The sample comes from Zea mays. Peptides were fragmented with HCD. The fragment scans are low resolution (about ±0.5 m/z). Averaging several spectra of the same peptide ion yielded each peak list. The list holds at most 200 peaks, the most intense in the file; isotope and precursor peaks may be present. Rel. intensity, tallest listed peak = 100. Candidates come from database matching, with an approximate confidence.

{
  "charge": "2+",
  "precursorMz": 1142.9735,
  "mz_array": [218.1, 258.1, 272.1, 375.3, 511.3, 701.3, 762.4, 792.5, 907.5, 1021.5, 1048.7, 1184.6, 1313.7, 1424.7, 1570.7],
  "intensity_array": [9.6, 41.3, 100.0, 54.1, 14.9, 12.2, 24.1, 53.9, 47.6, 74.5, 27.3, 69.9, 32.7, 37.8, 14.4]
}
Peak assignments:
b3: 272.1
y9: 1021.5
y10: 1184.6
y3: 375.3
y12-NH3: 1424.7
y11: 1313.7
y13: 1570.7
ID: AAEAQEDEQEYDDGMDLDLK
Posterior probability: 90%
Alternative assignments: none
Mods: none
Elemental formula: C93H141N23O42S
Theoretical neutral mass: 2283.9325 Da
Share of listed intensity explained: 62%
Bond coverage: 6 of 19
Stretches of unproven order: A1-E3, A4-D7, E8-Q9, D12-L17, D18-K20